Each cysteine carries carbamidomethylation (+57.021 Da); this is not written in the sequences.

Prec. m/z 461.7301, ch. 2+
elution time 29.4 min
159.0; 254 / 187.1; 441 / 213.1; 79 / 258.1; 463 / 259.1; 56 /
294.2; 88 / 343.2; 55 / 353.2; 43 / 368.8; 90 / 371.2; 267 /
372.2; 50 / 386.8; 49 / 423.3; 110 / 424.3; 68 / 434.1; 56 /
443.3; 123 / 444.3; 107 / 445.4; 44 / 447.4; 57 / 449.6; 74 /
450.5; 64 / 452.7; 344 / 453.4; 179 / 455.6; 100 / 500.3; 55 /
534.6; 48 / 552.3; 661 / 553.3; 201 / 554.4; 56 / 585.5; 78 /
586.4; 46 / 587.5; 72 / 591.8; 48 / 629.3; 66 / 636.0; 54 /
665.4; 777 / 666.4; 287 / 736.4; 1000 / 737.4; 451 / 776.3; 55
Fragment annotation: 294.2 y(2), 423.3 y(3), 552.3 y(4), 665.4 y(5), 736.4 y(6), 368.8 y(6)²⁺, 187.1 b(2), 258.1 b(3), 371.2 b(4), 500.3 b(5), 629.3 b(6), 776.3 b(7), 353.2 b(4)-H2O, 159.0 a(2), 343.2 a(4), 452.7 precursor-H2O²⁺, 372.2 b(4) 13C, 553.3 y(4) 13C, 666.4 y(5) 13C, 737.4 y(6) 13C
Peptide: DAALEEFK
Estimated probability: 99%
PTMs: none
Formula: C41H63N9O15
Calculated mass: 921.4444 Da
Precursor error: +1.4 ppm
Explained intensity: 80%
Cleavages seen: 6 of 7
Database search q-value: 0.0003
Termini: one end was not made by the enzyme
Order not shown by the fragments: D1-A2

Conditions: Experimental condition: run type: standard; material: synthetic tryptic peptide pool. How were the spectra acquired? On Orbitrap Fusion ETD, using CID. MS2 resolution: low (0.5 m/z tolerance). The peptides are synthetic standards.